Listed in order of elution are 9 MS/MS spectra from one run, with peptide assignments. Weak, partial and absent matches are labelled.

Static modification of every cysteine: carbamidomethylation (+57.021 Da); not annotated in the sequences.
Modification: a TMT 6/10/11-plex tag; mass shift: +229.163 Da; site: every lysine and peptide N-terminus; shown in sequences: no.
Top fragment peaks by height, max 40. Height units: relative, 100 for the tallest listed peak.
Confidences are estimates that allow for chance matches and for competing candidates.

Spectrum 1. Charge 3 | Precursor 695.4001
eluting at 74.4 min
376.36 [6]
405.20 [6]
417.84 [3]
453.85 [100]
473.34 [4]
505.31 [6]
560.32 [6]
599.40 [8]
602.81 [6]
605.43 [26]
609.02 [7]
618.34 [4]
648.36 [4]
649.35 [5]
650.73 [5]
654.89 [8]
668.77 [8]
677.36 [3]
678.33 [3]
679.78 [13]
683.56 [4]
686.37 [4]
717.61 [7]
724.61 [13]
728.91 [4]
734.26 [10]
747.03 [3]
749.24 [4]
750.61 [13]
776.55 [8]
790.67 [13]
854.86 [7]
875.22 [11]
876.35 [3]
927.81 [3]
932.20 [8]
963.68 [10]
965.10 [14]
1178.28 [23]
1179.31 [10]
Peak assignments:
376.36 y1+
505.31 y2+
618.34 y3+
776.55 y5+
453.85 b4++
605.43 b7++
654.89 b8++
734.26 b10++
790.67 b11++
854.86 b12++
Likeliest peptide: GKFN[Deamidated]TSDVSAIEK (highly likely, 95%)
Mods: deamidation on N4
Monoisotopic mass: 2083.1770 Da
Mass error: +0.7 ppm
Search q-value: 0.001
Protein's organism: Homo sapiens

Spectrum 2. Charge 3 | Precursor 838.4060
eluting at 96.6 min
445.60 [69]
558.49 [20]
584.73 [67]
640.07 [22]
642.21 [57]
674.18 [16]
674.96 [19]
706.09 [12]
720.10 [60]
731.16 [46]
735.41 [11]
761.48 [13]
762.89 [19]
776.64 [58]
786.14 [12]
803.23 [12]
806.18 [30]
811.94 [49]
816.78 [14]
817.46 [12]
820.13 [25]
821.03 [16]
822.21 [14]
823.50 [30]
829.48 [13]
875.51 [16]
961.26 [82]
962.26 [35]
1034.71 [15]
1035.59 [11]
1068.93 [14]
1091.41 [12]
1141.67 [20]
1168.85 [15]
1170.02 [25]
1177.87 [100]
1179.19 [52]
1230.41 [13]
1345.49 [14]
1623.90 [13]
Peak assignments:
961.26 y9+
558.49 b7++
640.07 b8++
720.10 b9++
776.64 b10++
875.51 b12++
1170.02 b18++
962.26 y9+ isotope
Likeliest peptide: LHYPM[Oxidation]VEYCIPTTSGEDVR isolated at M+1 (about even, 40%); or LHYP[Oxidation]MVEYCIPTTSGEDVR isolated at M+1 (less likely, 5%)

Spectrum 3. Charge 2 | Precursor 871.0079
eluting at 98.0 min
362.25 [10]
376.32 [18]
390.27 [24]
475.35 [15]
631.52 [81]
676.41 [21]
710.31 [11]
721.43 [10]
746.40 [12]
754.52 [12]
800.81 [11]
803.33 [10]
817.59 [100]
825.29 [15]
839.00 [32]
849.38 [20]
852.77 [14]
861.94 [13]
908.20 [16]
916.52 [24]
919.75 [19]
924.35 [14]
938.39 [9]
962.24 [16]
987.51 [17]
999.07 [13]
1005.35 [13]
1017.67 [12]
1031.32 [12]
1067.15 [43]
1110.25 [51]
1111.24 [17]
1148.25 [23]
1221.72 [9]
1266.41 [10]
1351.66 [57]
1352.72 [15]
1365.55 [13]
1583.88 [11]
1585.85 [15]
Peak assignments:
376.32 y1+
475.35 y2+
631.52 y4+
746.40 y5+
817.59 y6+
916.52 y7+
987.51 y8+
1351.66 y12+
676.41 y12++
390.27 b1+
754.52 b5+
825.29 b6+
924.35 b7+
1110.25 b9+
1266.41 b11+
1365.55 b12+
362.25 a1+
861.94 prec-H2O++
1111.24 b9+ isotope
1352.72 y12+ isotope
Likeliest peptide: CPGPLAVAN[Deamidated]GVVK (almost certain, 99%)
Mods: deamidation on N9
Monoisotopic mass: 1740.0010 Da
Mass error: +0.2 ppm
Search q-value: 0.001
Protein's organism: Homo sapiens

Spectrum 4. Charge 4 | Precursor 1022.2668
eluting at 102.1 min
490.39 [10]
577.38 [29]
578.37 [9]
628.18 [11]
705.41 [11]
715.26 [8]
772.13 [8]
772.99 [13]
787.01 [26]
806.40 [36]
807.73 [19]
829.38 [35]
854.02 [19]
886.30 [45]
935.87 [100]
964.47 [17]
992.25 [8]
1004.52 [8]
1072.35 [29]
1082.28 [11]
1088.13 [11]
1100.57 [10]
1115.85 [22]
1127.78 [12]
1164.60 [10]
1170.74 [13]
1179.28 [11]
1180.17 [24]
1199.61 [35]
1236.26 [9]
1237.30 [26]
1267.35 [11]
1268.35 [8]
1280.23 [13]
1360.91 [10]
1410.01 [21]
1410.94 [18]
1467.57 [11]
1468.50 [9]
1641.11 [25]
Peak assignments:
490.39 y2+
577.38 y3+
705.41 y4+
806.40 y5+
807.73 y12++
772.99 b10++
829.38 b11++
886.30 b12++
935.87 b13++
964.47 b14++
1180.17 b18++
1237.30 b19++
1360.91 b21++
1467.57 b23++
578.37 y3+ isotope
Likeliest peptide: ISKPQ[Deamidated]ELSSDLNVGDTSQNSCVDCSVTQSNK (about even, 55%); or ISKPQELSSDLNVGDTSQNSCVDCSVTQSNK isolated at M+1 (less likely, 15%); or ISKPQELSSDLN[Deamidated]VGDTSQNSCVDCSVTQSNK (less likely, 10%)

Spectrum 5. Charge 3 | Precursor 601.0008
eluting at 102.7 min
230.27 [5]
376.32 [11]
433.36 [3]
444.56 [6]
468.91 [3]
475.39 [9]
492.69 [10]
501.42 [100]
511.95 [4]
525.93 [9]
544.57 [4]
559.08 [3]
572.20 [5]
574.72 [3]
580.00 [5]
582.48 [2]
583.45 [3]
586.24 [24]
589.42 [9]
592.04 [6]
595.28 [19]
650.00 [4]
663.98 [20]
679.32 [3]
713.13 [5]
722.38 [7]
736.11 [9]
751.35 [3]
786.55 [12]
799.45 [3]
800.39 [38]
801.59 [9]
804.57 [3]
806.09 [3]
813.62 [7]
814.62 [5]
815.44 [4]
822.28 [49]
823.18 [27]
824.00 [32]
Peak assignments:
376.32 y1+
475.39 y2+
751.35 y4+
433.36 y5++
559.08 y7++
679.32 y9++
736.11 y10++
822.28 b5+
468.91 b6++
525.93 b7++
663.98 b9++
804.57 b5-H2O+
595.28 prec-H2O+++
823.18 b5+ isotope
Likeliest peptide: TLQLDNNFEVK plus a sodium ion in place of a proton (+21.982 Da), site not determined (highly likely, 90%)
Protein's organism: Homo sapiens

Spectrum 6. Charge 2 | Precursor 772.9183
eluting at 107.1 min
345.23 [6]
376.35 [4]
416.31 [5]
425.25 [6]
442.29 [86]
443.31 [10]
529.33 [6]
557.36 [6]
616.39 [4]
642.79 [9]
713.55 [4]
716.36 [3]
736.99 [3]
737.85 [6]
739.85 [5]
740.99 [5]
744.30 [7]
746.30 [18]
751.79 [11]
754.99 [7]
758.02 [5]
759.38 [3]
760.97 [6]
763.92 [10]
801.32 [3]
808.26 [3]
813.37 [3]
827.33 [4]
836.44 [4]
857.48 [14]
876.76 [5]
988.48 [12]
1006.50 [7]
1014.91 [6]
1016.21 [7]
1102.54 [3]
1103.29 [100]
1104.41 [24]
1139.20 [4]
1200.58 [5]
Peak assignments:
442.29 y4+
557.36 y5+
801.32 y7+
1200.58 y11+
345.23 b1+
416.31 b2+
529.33 b3+
616.39 b4+
744.30 b5+
857.48 b6+
988.48 b7+
1103.29 b8+
425.25 y4-NH3+
716.36 a5+
763.92 prec-H2O++
443.31 y4+ isotope
1104.41 b8+ isotope
Likeliest peptide: DALSQLMN[Deamidated]GPIR (almost certain, 98%)
Mods: deamidation on N8
Monoisotopic mass: 1543.8231 Da
Mass error: -0.7 ppm
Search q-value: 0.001
Protein's organism: Homo sapiens

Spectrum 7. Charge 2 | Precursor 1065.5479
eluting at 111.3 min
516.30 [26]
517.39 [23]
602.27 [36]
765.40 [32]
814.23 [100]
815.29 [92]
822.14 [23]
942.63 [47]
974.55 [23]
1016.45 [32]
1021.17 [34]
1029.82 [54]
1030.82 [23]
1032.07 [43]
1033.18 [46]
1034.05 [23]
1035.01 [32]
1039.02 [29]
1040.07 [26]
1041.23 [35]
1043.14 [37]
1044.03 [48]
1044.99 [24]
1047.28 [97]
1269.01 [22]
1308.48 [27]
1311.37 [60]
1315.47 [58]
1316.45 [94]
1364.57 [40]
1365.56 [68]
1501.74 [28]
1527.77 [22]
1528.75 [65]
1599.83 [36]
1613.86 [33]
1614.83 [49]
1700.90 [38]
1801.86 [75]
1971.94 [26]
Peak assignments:
516.30 y4+
1308.48 y11+
1365.56 y12+
1528.75 y13+
1599.83 y14+
1700.90 y15+
1801.86 y16+
602.27 b4+
765.40 b5+
822.14 b6+
1315.47 b10+
1501.74 b12+
1614.83 b13+
Likeliest peptide: VTTAYGSYQDAN[Deamidated]IPFPR (more likely than not, 70%); or VTTAYGSYQ[Deamidated]DANIPFPR (less likely, 15%)
Protein's organism: Homo sapiens

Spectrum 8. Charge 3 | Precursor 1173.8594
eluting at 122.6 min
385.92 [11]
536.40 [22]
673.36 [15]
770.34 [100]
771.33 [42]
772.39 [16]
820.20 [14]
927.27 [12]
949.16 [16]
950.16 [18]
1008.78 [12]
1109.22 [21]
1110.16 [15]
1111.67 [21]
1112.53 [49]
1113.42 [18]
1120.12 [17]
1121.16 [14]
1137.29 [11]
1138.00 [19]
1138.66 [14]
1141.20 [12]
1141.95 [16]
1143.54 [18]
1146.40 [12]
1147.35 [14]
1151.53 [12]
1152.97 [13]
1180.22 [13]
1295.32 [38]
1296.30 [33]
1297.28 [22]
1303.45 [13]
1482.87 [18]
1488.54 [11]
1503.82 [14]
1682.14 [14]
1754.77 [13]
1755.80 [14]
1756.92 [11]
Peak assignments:
536.40 y2+
770.34 y4+
385.92 y4++
820.20 b5+
1109.22 b7+
1180.22 b8+
1295.32 b9+
1754.77 b13+
1008.78 b15++
673.36 y3+ or b4+
949.16 y22+++ or b6+
771.33 y4+ isotope
1110.16 b7+ isotope
1296.30 b9+ isotope
1755.80 b13+ isotope
Likeliest peptide: AQDEFECAN[Deamidated]GECINFSLTCDGVPHCK isolated at M+2 (more likely than not, 75%)

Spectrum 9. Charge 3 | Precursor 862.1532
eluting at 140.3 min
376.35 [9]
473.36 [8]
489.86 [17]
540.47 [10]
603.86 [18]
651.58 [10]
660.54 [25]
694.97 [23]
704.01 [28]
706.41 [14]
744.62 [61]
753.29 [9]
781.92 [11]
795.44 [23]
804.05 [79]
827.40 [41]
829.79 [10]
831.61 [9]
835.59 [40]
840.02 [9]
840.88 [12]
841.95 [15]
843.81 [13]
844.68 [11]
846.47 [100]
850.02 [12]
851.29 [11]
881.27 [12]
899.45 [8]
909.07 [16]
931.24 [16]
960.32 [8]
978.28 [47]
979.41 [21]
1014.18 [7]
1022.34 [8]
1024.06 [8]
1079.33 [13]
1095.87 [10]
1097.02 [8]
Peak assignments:
881.27 y6+
978.28 y7+
1079.33 y8+
540.47 y8++
603.86 b6++
704.01 b8++
753.29 b9++
694.97 b8-H2O++
1095.87 b16-H2O++
489.86 b4++ or y7++
804.05 b10++ or y13++
843.81 b11-NH3++ or b11-H2O++
979.41 y7+ isotope
Likeliest peptide: KVYEEVLSVTPN[Deamidated]DGFAK (highly likely, 90%)
Mods: deamidation on N12
Monoisotopic mass: 2583.4405 Da
Mass error: -1.0 ppm
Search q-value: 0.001
Protein's organism: Homo sapiens

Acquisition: Taxon: Homo sapiens. Conditions of this sample: run type: fraction series; material: hiPSC-derived pancreatic endocrine cells and adult pancreatic islets (mixed in TMT pool); extract: basic pH reversed-phase peptide fraction. Enzyme used for proteolysis: trypsin. MS/MS on Orbitrap Fusion, fragmentation by CID. MS2 resolution: low (0.5 m/z tolerance).